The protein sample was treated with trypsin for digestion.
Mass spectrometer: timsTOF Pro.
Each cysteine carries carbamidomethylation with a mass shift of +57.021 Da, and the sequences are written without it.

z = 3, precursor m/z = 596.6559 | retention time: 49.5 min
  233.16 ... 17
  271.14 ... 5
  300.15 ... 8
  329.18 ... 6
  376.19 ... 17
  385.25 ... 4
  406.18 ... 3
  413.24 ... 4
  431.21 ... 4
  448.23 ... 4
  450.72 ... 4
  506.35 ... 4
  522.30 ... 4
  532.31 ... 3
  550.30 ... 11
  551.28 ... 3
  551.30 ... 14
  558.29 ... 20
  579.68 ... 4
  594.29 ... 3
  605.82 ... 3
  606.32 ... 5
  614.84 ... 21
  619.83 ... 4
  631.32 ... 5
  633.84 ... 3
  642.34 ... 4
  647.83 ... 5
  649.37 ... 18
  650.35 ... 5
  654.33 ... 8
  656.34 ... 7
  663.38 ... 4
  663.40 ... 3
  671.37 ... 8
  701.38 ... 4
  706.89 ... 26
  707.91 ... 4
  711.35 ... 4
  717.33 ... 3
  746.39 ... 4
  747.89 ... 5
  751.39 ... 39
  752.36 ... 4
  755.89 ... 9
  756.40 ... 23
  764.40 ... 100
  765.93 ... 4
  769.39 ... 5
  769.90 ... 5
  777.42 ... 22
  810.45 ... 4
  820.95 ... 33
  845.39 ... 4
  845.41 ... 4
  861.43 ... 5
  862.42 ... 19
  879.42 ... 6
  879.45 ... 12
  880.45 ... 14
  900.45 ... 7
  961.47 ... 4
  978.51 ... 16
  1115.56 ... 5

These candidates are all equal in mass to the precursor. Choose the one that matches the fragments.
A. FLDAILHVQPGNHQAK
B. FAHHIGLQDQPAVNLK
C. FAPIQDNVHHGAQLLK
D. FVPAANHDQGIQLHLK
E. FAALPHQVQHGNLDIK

A, which is FLDAILHVQPGNHQAK.

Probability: 99%
Peak assignments: a2 (233.16); int. LDA (300.15); y3-NH3 (329.18); b3 (376.19); int. PGNH (406.18); int. LDAI (413.24); y10++ (558.29); y11-NH3++ (606.32); y11++ (614.84); y6 (654.33); y12++ (671.37); y13++ (706.89); y7 (751.39); y14-NH3++ (755.89); y14++ (764.40); b7 (810.45); y15++ (820.95); y8-NH3 (862.42); y8 (879.45); y9-NH3 (961.47); y9 (978.51); y10 (1115.56)